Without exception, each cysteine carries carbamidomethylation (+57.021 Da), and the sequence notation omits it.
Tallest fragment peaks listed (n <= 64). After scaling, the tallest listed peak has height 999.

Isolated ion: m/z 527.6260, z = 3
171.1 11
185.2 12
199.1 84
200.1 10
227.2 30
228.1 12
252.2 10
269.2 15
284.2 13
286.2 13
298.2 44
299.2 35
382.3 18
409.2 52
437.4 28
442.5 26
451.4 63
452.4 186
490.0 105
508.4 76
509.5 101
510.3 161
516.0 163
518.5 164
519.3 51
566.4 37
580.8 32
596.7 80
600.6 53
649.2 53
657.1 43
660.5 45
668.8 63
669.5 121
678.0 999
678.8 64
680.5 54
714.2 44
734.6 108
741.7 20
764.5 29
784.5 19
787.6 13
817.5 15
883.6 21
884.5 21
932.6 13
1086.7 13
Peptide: LIGHDIDHNALLNK(+8) (secure)
Chemical formula: C63[13C]6H113N19[15N]2O21
Calculated monoisotopic mass: 1579.8562 Da
Error: -0.0 ppm
Cleavages seen: 9 of 13
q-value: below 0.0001
Taxon: Staphylococcus aureus
Identified fragments:
* 199.1 = a2
* 227.2 = b2
* 409.2 = y7²⁺
* 442.5 = b8-H2O²⁺
* 451.4 = b8²⁺
* 452.4 = y12³⁺
* 490.0 = y13³⁺
* 518.5 = b5-H2O
* 519.3 = b5-H2O isotope
* 566.4 = y5
* 580.8 = y10²⁺
* 600.6 = b11²⁺
* 657.1 = b12²⁺
* 678.0 = y12²⁺
* 680.5 = y6
* 714.2 = b13²⁺
* 734.6 = y13²⁺
* 764.5 = b7
* 817.5 = y7

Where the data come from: Origin (species): Staphylococcus aureus subsp. aureus str. Newman. Protease for the digest: trypsin. MS2 resolution: low (0.5 m/z tolerance).